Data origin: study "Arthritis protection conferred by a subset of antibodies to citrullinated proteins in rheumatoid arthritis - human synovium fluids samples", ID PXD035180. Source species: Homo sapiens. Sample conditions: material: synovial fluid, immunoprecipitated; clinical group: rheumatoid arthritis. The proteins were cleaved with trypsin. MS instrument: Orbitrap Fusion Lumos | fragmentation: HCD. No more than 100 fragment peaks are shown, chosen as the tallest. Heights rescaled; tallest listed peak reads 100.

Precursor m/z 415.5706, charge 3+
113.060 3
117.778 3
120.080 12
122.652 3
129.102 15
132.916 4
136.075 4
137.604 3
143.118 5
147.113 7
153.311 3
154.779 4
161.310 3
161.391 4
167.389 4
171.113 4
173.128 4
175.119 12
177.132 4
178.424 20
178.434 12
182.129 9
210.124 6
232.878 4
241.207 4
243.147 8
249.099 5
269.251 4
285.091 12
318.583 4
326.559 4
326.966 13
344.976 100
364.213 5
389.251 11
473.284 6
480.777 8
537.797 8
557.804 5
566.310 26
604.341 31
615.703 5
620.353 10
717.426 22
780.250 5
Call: LGNDKISQLTR (very strong)
PTMs: none | Calculated mass: 1243.6884 Da | Bond coverage: 7 of 10 | Protein match: Fibrinogen beta chain (FGB, P02675) | Location: 324-334 | Organism: Homo sapiens | Peptide ends: one end was not made by the enzyme | Stretches of unproven order: D4-K5, S7-Q8, L9-T10
Ions assigned:
m/z 143.12: a(2)
m/z 171.11: b(2)
m/z 175.12: y(1)
m/z 389.25: y(3)
m/z 480.78: y(8)++
m/z 537.80: y(9)++
m/z 566.31: y(10)++
m/z 604.34: y(5)
m/z 717.43: y(6)